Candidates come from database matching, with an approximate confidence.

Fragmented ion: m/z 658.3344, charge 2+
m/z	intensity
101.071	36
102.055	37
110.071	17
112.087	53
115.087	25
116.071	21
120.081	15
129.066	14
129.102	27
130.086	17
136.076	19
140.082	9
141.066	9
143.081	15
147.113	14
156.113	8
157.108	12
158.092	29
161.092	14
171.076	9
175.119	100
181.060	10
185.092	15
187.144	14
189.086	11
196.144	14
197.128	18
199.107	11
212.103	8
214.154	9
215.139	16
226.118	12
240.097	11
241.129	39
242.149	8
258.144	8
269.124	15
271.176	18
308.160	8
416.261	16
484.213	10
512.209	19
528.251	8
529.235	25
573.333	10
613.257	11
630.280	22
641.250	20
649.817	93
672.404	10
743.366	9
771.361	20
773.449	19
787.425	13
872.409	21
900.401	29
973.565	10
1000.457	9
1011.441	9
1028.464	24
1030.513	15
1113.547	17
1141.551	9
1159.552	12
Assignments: y1 = 175.119 | p-NH3++ = 649.817 | imm(R-NH3) = 112.087 | imm(E) = 102.055 | imm(Q) = 101.071 | y1-NH3 = 158.092 | b7 = 900.401 | b4 = 529.235 | b8 = 1028.464 | a7 = 872.409 | b5-NH3 = 641.250 | b6 = 771.361 | b4-NH3 = 512.209 | y2-NH3 = 271.176 | a9 = 1113.547 | y3 = 416.261 | b2-NH3 = 269.124 | y8 = 1030.513 | y6 = 787.425 | y1-H2O = 157.108 | y9 = 1159.552 | b9 = 1141.551 | b8-NH3 = 1011.441 | a6 = 743.366
Likeliest peptide: RENEELEQIR, probability 0.99
PTMs: none
Elemental formula: C53H90N18O21
Calculated monoisotopic mass: 1314.6528 Da
Precursor mass error: +1.1 ppm
Cleavages seen: 7 of 9
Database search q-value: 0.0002
Observed mass: 1314.654 Da
Residues the ladder does not order: N3-E4, E5-L6

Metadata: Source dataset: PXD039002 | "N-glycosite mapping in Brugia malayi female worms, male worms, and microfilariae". The sample analysed here came from Brugia malayi. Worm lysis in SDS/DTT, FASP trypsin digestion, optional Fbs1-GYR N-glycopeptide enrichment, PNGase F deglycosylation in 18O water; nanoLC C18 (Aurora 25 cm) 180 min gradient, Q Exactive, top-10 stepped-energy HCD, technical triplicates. Sample conditions: material: whole worms; time: adult male; treatment: PNGase F deglycosylation in 18O water; extract: total tryptic peptides (no enrichment). Proteins were subjected to digestion with trypsin. The mass spectrometer used for acquisition was Q Exactive.